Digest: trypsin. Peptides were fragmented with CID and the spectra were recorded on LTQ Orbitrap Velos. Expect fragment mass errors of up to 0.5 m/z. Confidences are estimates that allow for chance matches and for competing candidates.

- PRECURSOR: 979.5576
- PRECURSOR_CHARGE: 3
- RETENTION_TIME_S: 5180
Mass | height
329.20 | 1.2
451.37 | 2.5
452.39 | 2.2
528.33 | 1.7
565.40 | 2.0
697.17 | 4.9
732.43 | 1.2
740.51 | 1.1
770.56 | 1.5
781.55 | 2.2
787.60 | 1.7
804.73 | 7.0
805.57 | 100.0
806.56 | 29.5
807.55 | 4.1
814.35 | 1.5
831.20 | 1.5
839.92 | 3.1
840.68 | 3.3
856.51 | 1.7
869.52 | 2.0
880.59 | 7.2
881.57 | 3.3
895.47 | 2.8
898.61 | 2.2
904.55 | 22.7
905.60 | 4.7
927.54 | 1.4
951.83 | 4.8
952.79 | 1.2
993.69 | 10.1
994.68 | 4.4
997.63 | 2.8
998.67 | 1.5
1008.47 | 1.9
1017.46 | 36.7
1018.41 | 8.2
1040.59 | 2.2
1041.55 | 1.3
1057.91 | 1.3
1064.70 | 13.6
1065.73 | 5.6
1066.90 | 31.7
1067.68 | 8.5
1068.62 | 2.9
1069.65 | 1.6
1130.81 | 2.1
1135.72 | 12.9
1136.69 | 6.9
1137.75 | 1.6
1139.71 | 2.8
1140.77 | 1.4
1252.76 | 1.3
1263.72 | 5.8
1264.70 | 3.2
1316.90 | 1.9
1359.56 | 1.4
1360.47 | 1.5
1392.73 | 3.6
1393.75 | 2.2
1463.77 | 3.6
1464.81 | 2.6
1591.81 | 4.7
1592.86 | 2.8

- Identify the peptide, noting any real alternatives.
  (+304.21)-FLSEVLAAQEAQSQLLVPEQK(+304.21) [0.99]

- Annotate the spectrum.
  y1 (451.37), b10 2+ (697.17), b4 (781.55), y4 (805.57), y4 13C (806.56), b13 2+ (839.92), b5 (880.59), b5 13C (881.57), y5 (904.55), y5 13C (905.60), b6 (993.69), b6 13C (994.68), y6 or b16 2+ (1017.46), b7 (1064.70), b7 13C (1065.73), b17 2+ (1066.90), y7 (1130.81), b8 (1135.72), b8 13C (1136.69), b9 (1263.72), b9 13C (1264.70), b10 (1392.73), b10 13C (1393.75), b11 (1463.77), b11 13C (1464.81), b12 (1591.81), b12 13C (1592.86)

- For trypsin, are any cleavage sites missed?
  Zero.

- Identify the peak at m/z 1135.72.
  m/z 1135.72: b8, the first 8 residues (FLSEVLAA), charge 1+.